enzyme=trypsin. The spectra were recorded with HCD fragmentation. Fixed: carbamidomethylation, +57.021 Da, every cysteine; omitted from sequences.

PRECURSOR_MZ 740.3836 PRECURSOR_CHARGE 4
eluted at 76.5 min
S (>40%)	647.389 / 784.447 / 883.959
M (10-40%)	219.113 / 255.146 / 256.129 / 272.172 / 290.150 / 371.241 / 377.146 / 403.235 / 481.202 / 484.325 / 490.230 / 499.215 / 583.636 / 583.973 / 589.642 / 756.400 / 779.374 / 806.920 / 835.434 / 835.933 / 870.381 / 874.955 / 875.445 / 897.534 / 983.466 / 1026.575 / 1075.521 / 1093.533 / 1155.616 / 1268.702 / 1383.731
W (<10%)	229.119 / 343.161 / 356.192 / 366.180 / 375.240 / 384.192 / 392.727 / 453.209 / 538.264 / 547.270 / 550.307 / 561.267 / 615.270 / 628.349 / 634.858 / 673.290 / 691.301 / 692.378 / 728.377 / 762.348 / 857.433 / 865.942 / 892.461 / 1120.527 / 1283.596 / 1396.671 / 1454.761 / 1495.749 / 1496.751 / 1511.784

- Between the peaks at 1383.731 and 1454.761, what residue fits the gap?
  The two peaks differ by 71.030; this matches alanine (A), residue mass 71.037.

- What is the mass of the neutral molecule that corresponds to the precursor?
  That works out to 2957.505 Da: (m/z − 1.00728) × 4.

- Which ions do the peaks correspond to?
  272.172	y(2)
371.241	y(3)
484.325	y(4)
647.389	y(5)
784.447	y(6)
392.727	y(6)(2+)
897.534	y(7)
1026.575	y(8)
1155.616	y(9)
1268.702	y(10)
634.858	y(10)(2+)
1383.731	y(11)
1454.761	y(12)
1511.784	y(13)
756.400	y(13)(2+)
806.920	y(14)(2+)
835.434	y(15)(2+)
883.959	y(16)(2+)
589.642	y(16)(3+)
219.113	b(2)
290.150	b(3)
403.235	b(4)
550.307	b(5)
779.374	b(7)
892.461	b(8)
1093.533	b(10)
255.146	y(2)-17
874.955	y(16)-18(2+)
762.348	b(7)-17
1075.521	b(10)-18
375.240	a(4)
229.119	int DI
256.129	int PGT
343.161	int NDI
377.146	int FND
490.230	int LFND
499.215	int PGTGAD
835.933	y(15)(2+) isotope

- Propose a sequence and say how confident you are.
  FAALFNDINSVPGTGADLEEIHYIVPR
Estimated probability: 99%

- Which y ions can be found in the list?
  y2, y3, y4, y5, y6, y7, y8, y9, y10, y11, y12, y13, y14, y15 and y16.